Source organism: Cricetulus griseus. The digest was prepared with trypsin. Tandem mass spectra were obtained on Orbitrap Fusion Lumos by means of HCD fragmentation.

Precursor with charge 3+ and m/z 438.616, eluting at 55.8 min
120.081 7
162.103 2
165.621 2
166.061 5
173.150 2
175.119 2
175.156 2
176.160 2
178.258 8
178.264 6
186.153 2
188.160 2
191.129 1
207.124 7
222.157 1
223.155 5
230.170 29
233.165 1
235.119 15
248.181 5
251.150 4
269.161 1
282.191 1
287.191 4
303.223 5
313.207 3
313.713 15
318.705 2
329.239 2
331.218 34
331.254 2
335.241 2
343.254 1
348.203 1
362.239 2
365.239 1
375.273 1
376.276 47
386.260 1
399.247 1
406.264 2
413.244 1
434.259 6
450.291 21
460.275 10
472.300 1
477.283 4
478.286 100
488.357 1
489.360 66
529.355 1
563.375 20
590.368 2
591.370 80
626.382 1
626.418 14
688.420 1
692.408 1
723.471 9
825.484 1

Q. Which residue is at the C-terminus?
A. Lysine (K)

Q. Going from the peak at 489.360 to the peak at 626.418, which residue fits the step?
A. The match is histidine (H): gap 137.058, residue mass 137.059.

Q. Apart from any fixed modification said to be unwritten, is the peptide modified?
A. Yes; a TMT 6/10/11-plex tag on the N-terminus and a TMT 6/10/11-plex tag on K7.

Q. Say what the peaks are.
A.
| m/z | ion |
|---|---|
| 120.081 | imm. F |
| 207.124 | int. PH-CO |
| 223.155 | int. HL-CO |
| 230.170 | intact tag |
| 235.119 | int. PH |
| 251.150 | int. HL |
| 303.223 | a1 |
| 313.713 | y3 2+ |
| 331.218 | b1 |
| 348.203 | int. IPH |
| 362.239 | y4 2+ |
| 376.276 | y1 |
| 413.244 | b5 2+ |
| 450.291 | a2 |
| 460.275 | b2-H2O |
| 478.286 | b2 |
| 489.360 | y2 |
| 563.375 | a3 |
| 591.370 | b3 |
| 626.418 | y3 |
| 688.420 | b4 |
| 723.471 | y4 |
| 825.484 | b5 |

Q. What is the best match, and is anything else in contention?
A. [TMT6plex]-TFIPHLK[TMT6plex] - 99%

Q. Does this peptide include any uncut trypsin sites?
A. No site was missed.